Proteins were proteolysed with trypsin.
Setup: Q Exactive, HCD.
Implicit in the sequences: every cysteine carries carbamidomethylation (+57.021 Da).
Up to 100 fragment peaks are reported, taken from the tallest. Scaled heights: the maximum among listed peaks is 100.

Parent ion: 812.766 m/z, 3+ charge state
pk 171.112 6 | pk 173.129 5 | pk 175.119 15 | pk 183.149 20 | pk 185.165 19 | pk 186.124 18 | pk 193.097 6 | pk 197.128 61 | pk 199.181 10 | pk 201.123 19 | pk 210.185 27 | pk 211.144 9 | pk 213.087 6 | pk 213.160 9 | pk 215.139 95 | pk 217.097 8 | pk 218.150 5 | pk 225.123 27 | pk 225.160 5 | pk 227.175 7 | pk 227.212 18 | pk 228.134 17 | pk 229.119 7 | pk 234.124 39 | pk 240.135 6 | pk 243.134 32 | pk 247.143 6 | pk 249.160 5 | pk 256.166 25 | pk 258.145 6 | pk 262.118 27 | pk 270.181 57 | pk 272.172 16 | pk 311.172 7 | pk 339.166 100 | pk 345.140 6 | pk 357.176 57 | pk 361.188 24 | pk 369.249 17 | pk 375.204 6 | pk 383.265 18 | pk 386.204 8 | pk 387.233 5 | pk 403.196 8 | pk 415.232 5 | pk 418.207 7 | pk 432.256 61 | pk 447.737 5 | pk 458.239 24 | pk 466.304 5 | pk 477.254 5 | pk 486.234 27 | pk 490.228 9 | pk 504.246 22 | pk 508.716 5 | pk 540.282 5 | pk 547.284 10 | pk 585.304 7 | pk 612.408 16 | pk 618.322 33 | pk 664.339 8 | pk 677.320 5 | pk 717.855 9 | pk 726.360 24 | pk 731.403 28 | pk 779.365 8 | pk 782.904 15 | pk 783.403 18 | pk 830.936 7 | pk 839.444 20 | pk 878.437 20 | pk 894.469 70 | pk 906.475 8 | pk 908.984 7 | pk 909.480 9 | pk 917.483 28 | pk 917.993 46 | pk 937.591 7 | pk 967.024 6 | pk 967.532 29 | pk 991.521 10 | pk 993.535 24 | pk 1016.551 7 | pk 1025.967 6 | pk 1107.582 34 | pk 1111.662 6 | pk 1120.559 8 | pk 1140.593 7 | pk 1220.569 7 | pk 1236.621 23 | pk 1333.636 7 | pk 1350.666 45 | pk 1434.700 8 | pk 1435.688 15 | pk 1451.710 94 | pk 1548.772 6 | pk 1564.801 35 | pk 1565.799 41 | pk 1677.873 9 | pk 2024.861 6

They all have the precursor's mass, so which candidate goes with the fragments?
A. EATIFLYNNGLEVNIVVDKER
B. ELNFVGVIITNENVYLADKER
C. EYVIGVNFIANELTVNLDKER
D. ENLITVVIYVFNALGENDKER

Option B.

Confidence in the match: high
Annotation: {"339.17": "b3-H2O", "215.14": "a2", "1451.71": "y12", "894.47": "y7", "432.26": "y3", "357.18": "b3", "270.18": "internal GVI", "917.99": "y16^2 isotope", "1350.67": "y11", "1565.80": "y13 isotope", "234.12": "internal NF-CO", "1564.80": "y13", "1107.58": "y9", "618.32": "y5", "243.13": "b2", "917.48": "y16^2", "731.40": "y6", "486.23": "b4-H2O", "262.12": "internal NF", "225.12": "b2-H2O", "256.17": "internal VGV", "726.36": "y12^2", "993.54": "y8", "361.19": "internal NFV", "1236.62": "y10", "504.25": "b4", "839.44": "y14^2", "185.17": "internal VI-CO", "783.40": "y13^2 isotope", "383.27": "internal GVII", "228.13": "internal LN", "369.25": "internal VGVI", "782.90": "y13^2", "175.12": "y1", "547.28": "y4", "199.18": "internal II-CO", "1677.87": "y14", "909.48": "y16-NH3^2 isotope", "213.16": "internal VI", "717.86": "y12-NH3^2", "1434.70": "y12-NH3", "908.98": "y16-NH3^2", "830.94": "y14-NH3^2", "227.18": "internal II", "1333.64": "y11-NH3", "585.30": "b5-H2O", "418.21": "internal NFVG", "258.15": "internal KE", "247.14": "internal FV", "967.02": "y17^2", "240.14": "internal KE-H2O", "345.14": "internal TNE", "375.20": "internal LNF", "415.23": "y3-NH3", "447.74": "y7^2"}